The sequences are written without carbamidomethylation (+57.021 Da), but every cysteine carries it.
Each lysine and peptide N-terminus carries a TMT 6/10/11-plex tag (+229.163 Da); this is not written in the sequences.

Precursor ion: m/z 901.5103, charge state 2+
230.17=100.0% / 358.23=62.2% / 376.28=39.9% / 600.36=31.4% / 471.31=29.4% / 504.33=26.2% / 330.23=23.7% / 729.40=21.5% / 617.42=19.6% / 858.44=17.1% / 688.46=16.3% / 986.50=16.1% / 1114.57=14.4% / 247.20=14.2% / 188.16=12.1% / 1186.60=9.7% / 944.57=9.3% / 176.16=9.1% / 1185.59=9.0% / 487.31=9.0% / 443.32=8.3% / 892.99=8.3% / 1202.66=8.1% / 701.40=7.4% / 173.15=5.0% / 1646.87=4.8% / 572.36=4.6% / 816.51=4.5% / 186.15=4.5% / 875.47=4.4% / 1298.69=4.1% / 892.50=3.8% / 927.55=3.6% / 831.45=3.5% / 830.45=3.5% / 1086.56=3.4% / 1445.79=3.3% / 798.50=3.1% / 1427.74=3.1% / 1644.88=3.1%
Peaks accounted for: 230.17 (whole tag), 358.23 (b1), 376.28 (y1), 600.36 (b3), 471.31 (b2), 504.33 (y2), 330.23 (a1), 729.40 (b4), 617.42 (y3), 858.44 (b5), 688.46 (y4), 986.50 (b6), 1114.57 (b7), 1186.60 (b8 iso1), 944.57 (y6), 1185.59 (b8), 487.31 (y2-17), 443.32 (a2), 892.99 (precursor-17^2), 1202.66 (y8), 701.40 (a4), 572.36 (a3), 816.51 (y5), 1298.69 (b9), 892.50 (precursor-18^2), 927.55 (y6-17), 831.45 (a5 iso1), 830.45 (a5), 1086.56 (a7)
Top hit: QLEEEQQALQK (99%)
Modifications: only the fixed ones
Molecular formula: C72[13C]8H134N18[15N]2O26
Precursor error: +4.1 ppm
From protein: Tropomyosin beta chain (Tpm2, P58774)
Residues: 38-48
Protein's organism: Mus musculus
Measured neutral mass: 1801.006 Da
Residues whose order the peaks leave open: none

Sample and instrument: Organism of origin: Mus musculus. Recorded for this sample: strain: C57BL/6 background; material: tibialis anterior muscle; health: mixed: healthy and Duchenne muscular dystrophy models; time: 80 weeks of age; multiplexed genotypes: wild type, mdx, mdx52 (3 mice each); fraction: IEF fraction 58. The digestion used trypsin. Setup: Q Exactive, HCD.